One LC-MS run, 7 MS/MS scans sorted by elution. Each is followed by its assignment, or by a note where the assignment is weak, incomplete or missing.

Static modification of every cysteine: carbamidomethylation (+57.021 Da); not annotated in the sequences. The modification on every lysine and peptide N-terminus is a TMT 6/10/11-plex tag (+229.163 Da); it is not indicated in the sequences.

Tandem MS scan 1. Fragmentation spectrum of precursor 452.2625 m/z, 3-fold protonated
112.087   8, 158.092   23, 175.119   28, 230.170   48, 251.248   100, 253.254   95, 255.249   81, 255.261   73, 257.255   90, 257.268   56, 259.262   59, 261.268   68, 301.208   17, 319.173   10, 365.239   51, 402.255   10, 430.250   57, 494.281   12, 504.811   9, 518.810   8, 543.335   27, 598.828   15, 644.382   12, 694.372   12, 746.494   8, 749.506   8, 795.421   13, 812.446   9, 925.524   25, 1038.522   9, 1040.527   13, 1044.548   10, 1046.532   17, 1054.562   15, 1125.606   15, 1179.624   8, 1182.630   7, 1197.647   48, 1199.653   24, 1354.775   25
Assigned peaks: no ion series assigned
Top hit: unidentified

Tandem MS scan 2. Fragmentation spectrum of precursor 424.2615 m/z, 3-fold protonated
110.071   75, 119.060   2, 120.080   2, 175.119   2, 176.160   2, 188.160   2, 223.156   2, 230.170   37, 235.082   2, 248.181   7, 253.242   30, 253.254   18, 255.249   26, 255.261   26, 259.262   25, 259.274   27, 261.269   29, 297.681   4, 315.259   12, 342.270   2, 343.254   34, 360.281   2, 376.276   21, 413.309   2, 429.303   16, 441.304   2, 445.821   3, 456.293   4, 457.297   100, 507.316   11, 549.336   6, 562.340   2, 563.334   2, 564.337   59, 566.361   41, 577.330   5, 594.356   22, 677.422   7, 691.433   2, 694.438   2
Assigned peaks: y(1) at 376.28, y(2) at 507.32, y(3) at 564.34, y(4) at 677.42, b(1) at 343.25, b(2) at 457.30, b(3) at 594.36, b(3)^2+ at 297.68, b(3)-NH3 at 577.33, a(1) at 315.26, a(2) at 429.30, a(3) at 566.36, imm. H at 110.07, cleaved tag at 230.17
Top hit: LNHIGMK (prob. 80%)

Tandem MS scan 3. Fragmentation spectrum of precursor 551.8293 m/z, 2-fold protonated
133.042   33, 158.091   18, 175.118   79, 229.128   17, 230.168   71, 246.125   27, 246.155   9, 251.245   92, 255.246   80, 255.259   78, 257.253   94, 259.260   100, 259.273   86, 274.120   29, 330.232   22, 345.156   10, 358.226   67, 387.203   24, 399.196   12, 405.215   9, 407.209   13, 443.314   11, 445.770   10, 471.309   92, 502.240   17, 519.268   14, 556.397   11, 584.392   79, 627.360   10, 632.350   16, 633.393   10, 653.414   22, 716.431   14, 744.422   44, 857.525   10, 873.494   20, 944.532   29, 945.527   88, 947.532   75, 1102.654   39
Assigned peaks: y(1) at 175.12, y(2) at 246.16, y(4) at 519.27, y(5) at 632.35, b(1) at 358.23, b(2) at 471.31, b(3) at 584.39, b(4) at 744.42, y(1)-NH3 at 158.09, y(2)-NH3 at 229.13, y(4)-NH3 at 502.24, a(1) at 330.23, a(2) at 443.31, a(3) at 556.40, a(4) at 716.43, p at 1102.65, CLA internal at 345.16, LLC internal at 387.20, imm. C(cam) at 133.04, cleaved tag at 230.17
Top hit: QLLCLAR (prob. 85%)
Modifications: only the fixed ones | Intensity explained: 44%

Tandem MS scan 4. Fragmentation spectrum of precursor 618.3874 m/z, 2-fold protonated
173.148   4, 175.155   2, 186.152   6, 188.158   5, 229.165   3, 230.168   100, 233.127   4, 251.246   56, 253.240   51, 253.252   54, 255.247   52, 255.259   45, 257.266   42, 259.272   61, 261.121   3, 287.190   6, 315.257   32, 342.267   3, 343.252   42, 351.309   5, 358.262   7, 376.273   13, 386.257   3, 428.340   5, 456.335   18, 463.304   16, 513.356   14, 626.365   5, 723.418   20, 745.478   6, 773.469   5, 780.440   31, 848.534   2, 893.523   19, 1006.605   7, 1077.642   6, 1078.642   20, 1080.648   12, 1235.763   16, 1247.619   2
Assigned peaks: y(1) at 376.27, y(2) at 463.30, y(3) at 626.37, y(4) at 723.42, y(5) at 780.44, y(6) at 893.52, b(1) at 343.25, b(2) at 456.34, b(3) at 513.36, b(5) at 773.47, y(1)-H2O at 358.26, a(1) at 315.26, a(2) at 428.34, a(5) at 745.48, p at 1235.76, cleaved tag at 230.17
Top hit: LLGPYSK (prob. 95%)
Modifications: only the fixed ones | Intensity explained: 43%

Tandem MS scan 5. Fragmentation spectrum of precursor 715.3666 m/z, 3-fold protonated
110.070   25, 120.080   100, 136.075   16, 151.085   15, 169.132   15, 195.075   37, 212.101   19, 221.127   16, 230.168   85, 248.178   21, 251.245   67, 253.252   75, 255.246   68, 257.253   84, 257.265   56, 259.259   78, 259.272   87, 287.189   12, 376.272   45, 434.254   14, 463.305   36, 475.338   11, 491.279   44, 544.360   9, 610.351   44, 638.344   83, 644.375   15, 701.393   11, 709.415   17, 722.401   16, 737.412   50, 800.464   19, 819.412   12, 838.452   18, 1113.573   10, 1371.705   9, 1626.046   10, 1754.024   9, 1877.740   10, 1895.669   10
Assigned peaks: y(1) at 376.27, b(1) at 287.19, b(2) at 434.25, b(3) at 491.28, b(4) at 638.34, b(5) at 737.41, b(6) at 838.45, b(8) at 1113.57, a(4) at 610.35, a(5) at 709.42, imm. F at 120.08, cleaved tag at 230.17
Top hit: GFGFVTFQNPDDVDK (prob. 90%)
Modifications: only the fixed ones | Intensity explained: 38% | Protein: RNA-binding protein Musashi (MGAL_10B066786, A0A8B6HHR0)

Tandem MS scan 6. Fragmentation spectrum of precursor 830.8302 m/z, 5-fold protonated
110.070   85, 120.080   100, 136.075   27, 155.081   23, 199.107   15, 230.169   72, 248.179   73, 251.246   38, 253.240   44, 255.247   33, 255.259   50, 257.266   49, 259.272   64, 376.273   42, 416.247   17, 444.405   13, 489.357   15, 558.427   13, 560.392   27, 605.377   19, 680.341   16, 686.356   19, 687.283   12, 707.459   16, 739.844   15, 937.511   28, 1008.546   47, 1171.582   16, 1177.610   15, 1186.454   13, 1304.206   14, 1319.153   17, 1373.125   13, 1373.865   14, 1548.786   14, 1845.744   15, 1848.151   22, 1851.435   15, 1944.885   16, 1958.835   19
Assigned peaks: no ion series assigned
Top hit: unknown

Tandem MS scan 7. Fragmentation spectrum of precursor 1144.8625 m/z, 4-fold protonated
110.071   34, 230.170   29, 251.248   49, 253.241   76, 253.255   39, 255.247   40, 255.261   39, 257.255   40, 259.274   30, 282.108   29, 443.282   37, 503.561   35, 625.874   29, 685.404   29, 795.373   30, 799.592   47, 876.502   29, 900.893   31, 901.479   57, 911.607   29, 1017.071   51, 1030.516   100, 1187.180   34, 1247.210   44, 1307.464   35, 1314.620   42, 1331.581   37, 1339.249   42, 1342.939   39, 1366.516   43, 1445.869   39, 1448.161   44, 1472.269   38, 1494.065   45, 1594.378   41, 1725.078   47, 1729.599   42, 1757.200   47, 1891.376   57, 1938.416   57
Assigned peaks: no ion series assigned
Top hit: no peptide assigned

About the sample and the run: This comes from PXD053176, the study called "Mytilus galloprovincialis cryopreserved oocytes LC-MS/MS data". The biological source of the sample is Mytilus galloprovincialis. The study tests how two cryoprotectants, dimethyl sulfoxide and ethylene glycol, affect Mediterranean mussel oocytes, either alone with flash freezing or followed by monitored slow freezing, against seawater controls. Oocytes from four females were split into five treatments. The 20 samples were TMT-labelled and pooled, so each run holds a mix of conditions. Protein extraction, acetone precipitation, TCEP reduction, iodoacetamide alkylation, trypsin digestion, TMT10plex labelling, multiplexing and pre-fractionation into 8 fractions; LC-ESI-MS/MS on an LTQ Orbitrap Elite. Sample details: material: oocytes; multiplexed conditions: seawater control, DMSO 1.5 M, ethylene glycol 1.5 M, each cryoprotectant with flash freezing or monitored slow freezing; fraction: 7. Proteins were digested with trypsin. Instrument: LTQ Orbitrap Elite.